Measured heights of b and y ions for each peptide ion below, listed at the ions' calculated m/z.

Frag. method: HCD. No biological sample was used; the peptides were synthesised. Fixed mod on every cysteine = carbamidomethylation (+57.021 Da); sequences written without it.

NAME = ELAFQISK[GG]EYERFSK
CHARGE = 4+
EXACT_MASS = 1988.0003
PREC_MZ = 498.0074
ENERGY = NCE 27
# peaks
(147.113; 4) y1
(234.145; 3) y2
(243.134; 5) b2
(269.161; 2) y4²⁺
(314.171; 3) b3
(333.682; 1) y5²⁺
(381.213; 2) y3
(400.872; 4) y8³⁺
(429.882; 27) y9³⁺
(467.577; 27) y10³⁺
(479.735; 12) y7²⁺
(510.263; 12) y11³⁺
(537.314; 3) y4
(559.286; 56) y12³⁺
(582.965; 22) y13³⁺
(589.298; 2) b5
(600.804; 15) y8²⁺
(620.660; 1) y14³⁺
(644.320; 86) y9²⁺
(662.333; 3) b10²⁺
(666.357; 3) y5
(700.862; 100) y10²⁺
(764.891; 64) y11²⁺
(829.420; 3) y6
(838.426; 6) y12²⁺
(873.944; 2) y13²⁺
(958.463; 3) y7

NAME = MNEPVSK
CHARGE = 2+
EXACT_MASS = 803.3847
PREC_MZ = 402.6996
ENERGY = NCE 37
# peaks
(147.113; 44) y1
(234.145; 100) y2
(246.091; 16) b2
(333.213; 15) y3
(375.133; 1) b3
(430.266; 65) y4
(559.309; 3) y5
(673.352; 13) y6

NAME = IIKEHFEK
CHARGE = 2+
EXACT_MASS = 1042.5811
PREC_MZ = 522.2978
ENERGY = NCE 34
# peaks
(147.113; 15) y1
(227.175; 12) b2
(276.155; 5) y2
(409.214; 28) y6²⁺
(423.224; 14) y3
(449.245; 2) b7²⁺
(465.756; 27) y7²⁺
(484.313; 3) b4
(560.283; 26) y4
(621.372; 4) b5
(689.325; 38) y5
(768.440; 3) b6
(817.420; 100) y6
(897.483; 4) b7
(930.504; 26) y7

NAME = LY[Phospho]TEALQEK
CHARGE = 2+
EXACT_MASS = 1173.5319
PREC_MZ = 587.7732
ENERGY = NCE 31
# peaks
(147.113; 16) y1
(276.155; 17) y2
(357.121; 75) b2
(404.214; 19) y3
(458.169; 16) b3
(517.298; 21) y4
(587.211; 21) b4
(658.248; 16) b5
(717.378; 23) y6
(771.332; 6) b6
(818.425; 100) y7
(899.391; 2) b7
(1061.455; 52) y8

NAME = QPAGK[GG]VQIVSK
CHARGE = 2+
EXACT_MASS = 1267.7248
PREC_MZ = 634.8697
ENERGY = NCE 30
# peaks
(147.113; 23) y1
(226.119; 4) b2
(234.145; 100) y2
(297.156; 4) b3
(333.213; 50) y3
(354.177; 16) b4
(446.297; 24) y4
(458.285; 9) y7²⁺
(486.795; 19) y8²⁺
(522.314; 19) y9²⁺
(570.840; 19) y10²⁺
(574.356; 37) y5
(673.424; 62) y6
(695.383; 3) b6
(915.562; 8) y7
(972.584; 13) y8
(1043.621; 22) y9

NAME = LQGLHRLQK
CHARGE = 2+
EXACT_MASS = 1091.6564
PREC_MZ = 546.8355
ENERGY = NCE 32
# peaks
(147.113; 36) y1
(242.150; 35) b2
(275.171; 4) y2
(299.171; 26) b3
(341.211; 5) y5²⁺
(353.211; 5) b6²⁺
(388.255; 4) y3
(397.753; 2) y6²⁺
(426.264; 30) y7²⁺
(473.783; 18) b8²⁺
(490.293; 24) y8²⁺
(544.357; 15) y4
(549.314; 4) b5
(681.415; 39) y5
(705.415; 12) b6
(794.500; 8) y6
(818.500; 6) b7
(851.521; 100) y7
(979.580; 5) y8

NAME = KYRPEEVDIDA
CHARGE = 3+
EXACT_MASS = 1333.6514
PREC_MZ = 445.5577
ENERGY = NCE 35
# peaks
(205.082; 34) y2
(292.166; 2) b2
(337.685; 2) b5²⁺
(402.206; 19) b6²⁺
(448.267; 9) b3
(451.740; 18) b7²⁺
(509.254; 100) b8²⁺
(565.796; 5) b9²⁺
(623.309; 4) b10²⁺
(674.362; 4) b5
(803.405; 14) b6
(902.473; 4) b7
(1017.500; 33) b8

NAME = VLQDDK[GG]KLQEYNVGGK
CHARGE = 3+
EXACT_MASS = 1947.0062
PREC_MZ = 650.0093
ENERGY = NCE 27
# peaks
(147.113; 5) y1
(213.160; 31) b2
(261.156; 19) y3
(341.218; 3) b3
(360.224; 4) y4
(474.267; 6) y5
(527.798; 6) b8²⁺
(637.330; 15) y6
(689.378; 9) y11²⁺
(746.891; 16) y12²⁺
(766.373; 19) y7
(804.405; 46) y13²⁺
(813.410; 7) b6
(868.434; 100) y14²⁺
(894.432; 18) y8
(924.976; 24) y15²⁺
(1007.516; 8) y9

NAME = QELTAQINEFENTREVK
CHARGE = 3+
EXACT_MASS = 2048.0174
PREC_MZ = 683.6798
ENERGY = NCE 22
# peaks
(147.113; 4) y1
(246.181; 11) y2
(258.108; 31) b2
(371.193; 12) b3
(373.711; 2) y6²⁺
(472.240; 3) b4
(511.767; 6) y8²⁺
(543.277; 3) b5
(576.288; 2) y9²⁺
(633.310; 35) y10²⁺
(689.852; 60) y11²⁺
(753.881; 79) y12²⁺
(789.400; 100) y13²⁺
(839.923; 83) y14²⁺
(875.458; 1) y7
(896.465; 53) y15²⁺
(902.429; 2) b15²⁺
(960.987; 7) y16²⁺
(1022.527; 1) y8

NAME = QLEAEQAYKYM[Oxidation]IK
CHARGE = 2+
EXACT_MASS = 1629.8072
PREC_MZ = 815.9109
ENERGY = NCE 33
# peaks
(147.113; 71) y1
(242.150; 100) b2
(260.197; 72) y2
(371.193; 85) b3
(407.232; 48) y3
(442.230; 25) b4
(570.296; 77) y4
(571.272; 36) b5
(595.300; 16) y9²⁺
(630.818; 14) y10²⁺
(695.340; 22) y11²⁺
(698.391; 43) y5
(751.882; 19) y12²⁺
(770.368; 12) b7
(861.454; 67) y6
(932.491; 67) y7
(1060.550; 48) y8
(1061.526; 29) b9
(1189.592; 43) y9
(1260.629; 45) y10
(1389.672; 55) y11

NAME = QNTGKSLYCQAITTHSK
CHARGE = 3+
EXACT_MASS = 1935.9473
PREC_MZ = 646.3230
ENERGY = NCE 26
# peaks
(234.145; 21) y2
(243.109; 21) b2
(343.695; 11) y6²⁺
(371.204; 16) y3
(379.214; 11) y7²⁺
(443.243; 5) y8²⁺
(446.730; 5) b8²⁺
(472.251; 16) y4
(523.258; 26) y9²⁺
(526.745; 11) b9²⁺
(573.299; 89) y5
(590.774; 16) b10²⁺
(604.790; 16) y10²⁺
(626.293; 21) b11²⁺
(686.383; 100) y6
(704.848; 11) y12²⁺
(757.420; 89) y7
(768.896; 5) y13²⁺
(797.406; 32) y14²⁺
(847.930; 53) y15²⁺
(852.412; 26) b15²⁺
(885.479; 37) y8
(892.452; 11) b8
(904.952; 21) y16²⁺
(1045.510; 26) y9